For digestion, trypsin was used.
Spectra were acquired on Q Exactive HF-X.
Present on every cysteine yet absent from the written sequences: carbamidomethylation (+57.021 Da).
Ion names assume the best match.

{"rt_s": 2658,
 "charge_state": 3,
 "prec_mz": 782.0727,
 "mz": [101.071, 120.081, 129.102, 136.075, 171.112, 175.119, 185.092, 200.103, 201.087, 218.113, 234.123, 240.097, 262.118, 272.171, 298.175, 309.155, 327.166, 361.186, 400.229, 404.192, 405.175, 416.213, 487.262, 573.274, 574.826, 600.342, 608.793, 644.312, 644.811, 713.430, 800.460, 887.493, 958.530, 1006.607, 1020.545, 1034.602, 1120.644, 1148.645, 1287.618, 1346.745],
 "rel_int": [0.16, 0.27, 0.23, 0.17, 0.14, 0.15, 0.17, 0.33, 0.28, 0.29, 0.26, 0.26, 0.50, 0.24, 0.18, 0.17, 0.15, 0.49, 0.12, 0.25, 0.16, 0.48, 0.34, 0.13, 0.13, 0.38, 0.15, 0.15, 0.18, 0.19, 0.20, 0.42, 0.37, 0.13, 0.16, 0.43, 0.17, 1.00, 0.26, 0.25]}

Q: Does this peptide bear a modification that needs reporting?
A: The answer is no.

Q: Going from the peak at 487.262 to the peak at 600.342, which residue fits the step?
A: The spacing comes out at 113.080. That corresponds to leucine or isoleucine (L/I), residue mass 113.084.

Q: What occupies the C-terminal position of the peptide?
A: It is arginine (R).

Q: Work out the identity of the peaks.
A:
mz,ion
175.119,y1
272.171,y2
400.229,y3
487.262,y4
600.342,y5
713.430,y6
800.460,y7
887.493,y8
958.530,y9
573.274,b11^2+
608.793,b12^2+
1287.618,b13
644.312,b13^2+
101.071,imm. Q
644.811,b13^2+ iso1

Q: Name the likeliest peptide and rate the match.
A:
1. ATVDVSERGTEAAVASSLLSQPR 98%

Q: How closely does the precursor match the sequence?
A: Since the calculated m/z is 782.0749, the error works out to -2.9 ppm.

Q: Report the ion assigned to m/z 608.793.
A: It is b12^2+ at m/z 608.793: the first 12 residues (ATVDVSERGTEA), charge 2+.

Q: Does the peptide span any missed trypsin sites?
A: Yes, 1; the enzyme did not cut after R8.

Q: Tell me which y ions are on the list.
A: y1, y2, y3, y4, y5, y6, y7, y8 and y9.